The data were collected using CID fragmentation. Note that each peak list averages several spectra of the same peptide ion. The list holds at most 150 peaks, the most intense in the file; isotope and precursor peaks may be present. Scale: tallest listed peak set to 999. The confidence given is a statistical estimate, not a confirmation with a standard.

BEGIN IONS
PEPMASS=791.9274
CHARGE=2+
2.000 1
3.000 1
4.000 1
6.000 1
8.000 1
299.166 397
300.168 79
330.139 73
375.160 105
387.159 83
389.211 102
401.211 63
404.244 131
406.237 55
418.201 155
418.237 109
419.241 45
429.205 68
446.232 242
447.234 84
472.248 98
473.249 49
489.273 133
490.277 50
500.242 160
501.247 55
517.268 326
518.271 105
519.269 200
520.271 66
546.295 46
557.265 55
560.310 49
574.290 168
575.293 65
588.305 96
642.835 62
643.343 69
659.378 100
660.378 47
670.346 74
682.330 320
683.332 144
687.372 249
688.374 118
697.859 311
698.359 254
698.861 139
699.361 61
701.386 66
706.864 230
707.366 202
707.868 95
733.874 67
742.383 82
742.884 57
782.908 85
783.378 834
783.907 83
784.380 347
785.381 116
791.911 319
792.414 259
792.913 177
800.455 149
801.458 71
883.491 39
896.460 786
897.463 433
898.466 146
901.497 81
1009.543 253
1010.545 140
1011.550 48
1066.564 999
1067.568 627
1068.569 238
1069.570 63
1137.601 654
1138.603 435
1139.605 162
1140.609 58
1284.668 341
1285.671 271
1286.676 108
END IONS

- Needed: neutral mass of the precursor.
  The calculation (m/z − 1.00728) × 2 returns 1581.840 Da.

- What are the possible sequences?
  VAQFAGLLTYDSLGK (confidence 0.99)

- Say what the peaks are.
  * 404.244 = y4
* 519.269 = y5
* 682.330 = y6
* 783.378 = y7
* 896.460 = y8
* 1009.543 = y9
* 1066.564 = y10
* 1137.601 = y11
* 1284.668 = y12
* 642.835 = y12++
* 706.864 = y13++
* 742.383 = y14++
* 299.166 = b3
* 446.232 = b4
* 517.268 = b5
* 574.290 = b6
* 687.372 = b7
* 800.455 = b8
* 901.497 = b9
* 697.859 = y13-H2O++
* 733.874 = y14-NH3++
* 429.205 = b4-NH3
* 500.242 = b5-NH3
* 557.265 = b6-NH3
* 670.346 = b7-NH3
* 883.491 = b9-H2O
* 418.237 = a4
* 489.273 = a5
* 546.295 = a6
* 659.378 = a7
* 782.908 = precursor-H2O++
* 791.911 = precursor++
* 389.211 = FAGL internal
* 418.201 = AQFA internal
* 300.168 = b3 isotope
* 419.241 = a4 isotope
* 447.234 = b4 isotope
* 490.277 = a5 isotope
* 501.247 = b5-NH3 isotope
* 518.271 = b5 isotope
* 520.271 = y5 isotope
* 575.293 = b6 isotope
* 643.343 = y12++ isotope
* 660.378 = a7 isotope
* 683.332 = y6 isotope
* 688.374 = b7 isotope
* 698.359 = y13-H2O++ isotope
* 698.861 = y13-H2O++ 2nd isotope
* 699.361 = y13-H2O++ 3rd isotope
* 707.366 = y13++ isotope
* 707.868 = y13++ 2nd isotope
* 742.884 = y14++ isotope
* 784.380 = y7 isotope
* 785.381 = y7 2nd isotope
* 792.414 = precursor++ isotope
* 792.913 = precursor++ 2nd isotope
* 801.458 = b8 isotope
* 897.463 = y8 isotope
* 898.466 = y8 2nd isotope
* 1010.545 = y9 isotope
* 1011.550 = y9 2nd isotope
* 1067.568 = y10 isotope
* 1068.569 = y10 2nd isotope
* 1069.570 = y10 3rd isotope
* 1138.603 = y11 isotope
* 1139.605 = y11 2nd isotope
* 1140.609 = y11 3rd isotope
* 1285.671 = y12 isotope
* 1286.676 = y12 2nd isotope

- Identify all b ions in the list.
  b3, b4, b5, b6, b7, b8 and b9.

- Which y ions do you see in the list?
  y4, y5, y6, y7, y8, y9, y10, y11, y12, y13 and y14.

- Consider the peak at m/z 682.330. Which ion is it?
  At m/z 682.330 the ion is y6, which denotes the last 6 residues (YDSLGK), charge 1+.